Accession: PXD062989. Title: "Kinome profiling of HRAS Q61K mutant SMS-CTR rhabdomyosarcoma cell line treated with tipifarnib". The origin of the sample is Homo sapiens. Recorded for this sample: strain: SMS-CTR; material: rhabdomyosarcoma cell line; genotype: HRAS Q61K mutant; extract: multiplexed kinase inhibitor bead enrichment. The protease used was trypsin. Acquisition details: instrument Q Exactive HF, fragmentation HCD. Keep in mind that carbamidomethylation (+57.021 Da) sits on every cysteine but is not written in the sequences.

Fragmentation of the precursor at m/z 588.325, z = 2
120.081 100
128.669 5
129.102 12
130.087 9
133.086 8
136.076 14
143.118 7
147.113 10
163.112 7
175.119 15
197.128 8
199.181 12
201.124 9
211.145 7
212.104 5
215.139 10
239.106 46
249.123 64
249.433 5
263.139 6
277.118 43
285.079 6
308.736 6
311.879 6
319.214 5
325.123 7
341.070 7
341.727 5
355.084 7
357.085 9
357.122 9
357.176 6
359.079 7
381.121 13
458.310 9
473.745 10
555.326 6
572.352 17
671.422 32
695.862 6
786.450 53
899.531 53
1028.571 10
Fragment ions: 175.119 (y1 +R), 458.310 (y4 +GIL), 572.352 (y5 +N), 671.422 (y6 +V), 786.450 (y7 +D), 899.531 (y8 +I), 1028.571 (y9 +E), 277.118 (b2 +FE), 555.326 (y5-17), 249.123 (a2), 120.081 (immonium F)
Peptide: FEIDVNGILR [confident]
Mods: none | Share of listed intensity explained: 58% | Backbone bonds with an ion: 7 of 9 | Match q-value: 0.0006 | Species: Homo sapiens | Stretches of unproven order: G7-L9